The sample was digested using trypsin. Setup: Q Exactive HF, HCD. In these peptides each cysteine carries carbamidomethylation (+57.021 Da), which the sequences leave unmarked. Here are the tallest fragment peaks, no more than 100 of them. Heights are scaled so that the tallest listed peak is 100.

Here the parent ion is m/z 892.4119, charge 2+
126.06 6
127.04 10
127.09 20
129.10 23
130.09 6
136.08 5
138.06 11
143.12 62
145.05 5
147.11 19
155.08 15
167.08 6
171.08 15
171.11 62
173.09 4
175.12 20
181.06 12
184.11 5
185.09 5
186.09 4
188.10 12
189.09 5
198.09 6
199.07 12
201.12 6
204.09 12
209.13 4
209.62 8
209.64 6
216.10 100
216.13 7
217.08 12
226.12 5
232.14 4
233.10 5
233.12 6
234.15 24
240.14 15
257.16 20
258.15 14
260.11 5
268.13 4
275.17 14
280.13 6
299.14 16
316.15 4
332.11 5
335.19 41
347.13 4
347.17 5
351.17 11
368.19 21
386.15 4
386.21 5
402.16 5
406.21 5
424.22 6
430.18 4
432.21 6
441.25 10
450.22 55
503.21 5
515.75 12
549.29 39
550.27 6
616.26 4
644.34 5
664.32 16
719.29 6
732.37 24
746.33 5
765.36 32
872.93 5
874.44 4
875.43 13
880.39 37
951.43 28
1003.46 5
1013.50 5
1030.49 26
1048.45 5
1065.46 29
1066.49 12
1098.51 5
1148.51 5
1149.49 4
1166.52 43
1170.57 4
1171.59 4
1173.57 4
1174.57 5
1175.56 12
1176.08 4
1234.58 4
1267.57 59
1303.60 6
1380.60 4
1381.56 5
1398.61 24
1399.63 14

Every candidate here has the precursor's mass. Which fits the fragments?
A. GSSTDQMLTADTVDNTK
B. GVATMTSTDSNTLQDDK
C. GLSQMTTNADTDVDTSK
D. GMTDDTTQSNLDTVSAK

C fits best. Count of matched b and y ions: 2 for A, 4 for B, 16 for C and 1 for D.

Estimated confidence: 99%
Annotation: {"129.10": "y1-H2O", "130.09": "y1-NH3", "143.12": "a2", "147.11": "y1", "171.08": "int. TS-H2O", "171.11": "b2", "186.09": "int. NA", "188.10": "int. SQ-CO", "189.09": "int. TS", "198.09": "int. SQ-H2O", "199.07": "int. DT-H2O", "201.12": "int. LS", "216.10": "int. SQ", "216.13": "y2-H2O", "217.08": "int. DT", "233.10": "int. MT", "234.15": "y2", "240.14": "b3-H2O", "258.15": "b3", "260.11": "int. QM", "316.15": "int. TDV", "332.11": "int. DTD", "335.19": "y3", "368.19": "b4-H2O", "386.21": "b4", "402.16": "int. TNAD", "432.21": "y4-H2O", "450.22": "y4", "549.29": "y5", "664.32": "y6", "765.36": "y7", "880.39": "y8", "951.43": "y9", "1048.45": "y10-NH3", "1065.46": "y10", "1148.51": "y11-H2O", "1149.49": "y11-NH3", "1166.52": "y11", "1267.57": "y12", "1380.60": "y13-H2O", "1398.61": "y13"}